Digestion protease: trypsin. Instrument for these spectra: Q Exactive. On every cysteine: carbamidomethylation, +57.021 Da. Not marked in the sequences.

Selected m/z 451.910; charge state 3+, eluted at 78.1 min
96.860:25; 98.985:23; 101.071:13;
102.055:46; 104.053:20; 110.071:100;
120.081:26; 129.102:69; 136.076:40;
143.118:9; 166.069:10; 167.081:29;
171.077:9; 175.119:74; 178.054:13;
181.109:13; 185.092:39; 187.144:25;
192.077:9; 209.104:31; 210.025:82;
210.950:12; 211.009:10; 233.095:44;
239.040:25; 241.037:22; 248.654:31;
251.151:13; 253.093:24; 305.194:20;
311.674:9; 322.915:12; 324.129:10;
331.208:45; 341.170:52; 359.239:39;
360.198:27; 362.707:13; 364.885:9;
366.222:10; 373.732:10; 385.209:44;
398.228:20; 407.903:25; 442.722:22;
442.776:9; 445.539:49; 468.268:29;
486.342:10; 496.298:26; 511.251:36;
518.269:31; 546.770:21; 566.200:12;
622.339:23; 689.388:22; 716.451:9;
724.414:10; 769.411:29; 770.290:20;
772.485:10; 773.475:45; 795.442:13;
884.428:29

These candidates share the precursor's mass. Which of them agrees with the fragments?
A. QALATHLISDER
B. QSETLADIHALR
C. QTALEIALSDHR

Choice B, QSETLADIHALR. The b and y ions that match come to 4 for A, 9 for B and 1 for C.

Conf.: 0.99
Explained peaks: {"imm H": 110.071, "y1": 175.119, "imm E": 102.055, "y3": 359.239, "y4^2": 248.654, "y4": 496.298, "y5^2": 305.194, "y7^2": 398.228, "a1": 101.071, "y6^2": 362.707, "y7": 795.442, "y6": 724.414}
Further peaks fit a co-eluting peptide: EMAHDFGPHGVR, charge 3, m/z 451.54; its peaks: y3 331.208, y4 468.268, y6 622.339, y7 769.411